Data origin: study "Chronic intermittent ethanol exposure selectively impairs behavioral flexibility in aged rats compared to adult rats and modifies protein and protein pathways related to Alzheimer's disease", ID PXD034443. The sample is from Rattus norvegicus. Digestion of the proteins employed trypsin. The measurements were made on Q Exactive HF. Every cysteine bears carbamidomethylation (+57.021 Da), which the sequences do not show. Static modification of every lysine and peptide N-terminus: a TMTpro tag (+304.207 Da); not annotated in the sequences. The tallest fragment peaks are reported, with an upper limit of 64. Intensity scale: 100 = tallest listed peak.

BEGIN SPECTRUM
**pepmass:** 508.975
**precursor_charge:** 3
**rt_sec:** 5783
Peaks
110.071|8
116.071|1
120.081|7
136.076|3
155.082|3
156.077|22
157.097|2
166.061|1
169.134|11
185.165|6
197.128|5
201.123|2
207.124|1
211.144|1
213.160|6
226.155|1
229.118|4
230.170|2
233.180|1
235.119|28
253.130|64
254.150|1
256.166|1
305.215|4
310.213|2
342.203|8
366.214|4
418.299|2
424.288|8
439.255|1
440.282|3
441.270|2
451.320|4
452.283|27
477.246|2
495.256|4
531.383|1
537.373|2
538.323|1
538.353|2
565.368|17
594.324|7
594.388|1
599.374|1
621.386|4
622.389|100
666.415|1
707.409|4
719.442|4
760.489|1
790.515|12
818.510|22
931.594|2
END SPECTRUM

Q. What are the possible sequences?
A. FLGPVIVEIPH 99%

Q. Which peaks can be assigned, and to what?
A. 156.077 [y1], 253.130 [y2], 366.214 [y3], 495.256 [y4], 594.324 [y5], 707.409 [y6], 452.283 [b1], 565.368 [b2], 622.389 [b3], 719.442 [b4], 818.510 [b5], 931.594 [b6], 235.119 [y2-H2O], 477.246 [y4-H2O], 424.288 [a1], 537.373 [a2], 594.388 [a3], 790.515 [a5], 155.082 [GP internal], 169.134 [PV-CO internal], 185.165 [VI-CO internal], 197.128 [PV internal], 201.123 [VE-CO internal], 211.144 [IP internal], 213.160 [VI internal], 229.118 [VE internal], 254.150 [GPV internal], 310.213 [PVI internal], 342.203 [IVE internal], 439.255 [VEIP internal], 441.270 [VIVE internal], 538.323 [PVIVE internal], 110.071 [immonium H], 120.081 [immonium F], 305.215 [tag ion]

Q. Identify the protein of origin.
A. Ankyrin-3 (Ank3, O70511), residues 1064 to 1074; number of other genes with the same peptide: 3.